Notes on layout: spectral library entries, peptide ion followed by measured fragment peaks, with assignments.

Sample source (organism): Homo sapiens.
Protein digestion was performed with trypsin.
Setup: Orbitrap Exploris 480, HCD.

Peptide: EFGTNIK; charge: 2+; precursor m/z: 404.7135
-----
120.081  442 immonium F
129.102  106 y_1-H2O+
130.086  84 y_1-NH3+
131.081  75 internal-GT-CO
141.066  26 internal-GT-H2O
143.118  35
147.113  198 y_1+
159.076  41 internal-GT
173.129  27
175.119  30
183.113  21
186.091  74
200.139  37
201.123  70
216.098  21 internal-TN
227.296  215
231.113  999
249.123  239 a_2+
255.109  44 internal-GTN-H2O
257.653  71 y_5-H2O++
259.108  227 b_2-H2O+
260.197  131 y_2+
273.119  102 internal-GTN
331.187  42 y_6-H2O++
340.192  67 y_6++
357.213  33 y_3-NH3+
358.208  75
374.240  156 y_3+
386.203  35 internal-GTNI
386.703  49
399.166  45
417.176  30 b_4-H2O+
475.287  116 y_4+
513.209  40
514.193  19
514.298  149 y_5-H2O+
515.282  27 y_5-NH3+
532.309  930 y_5+
637.293  41
679.377  59 y_6+
-----
Est. probability: 0.99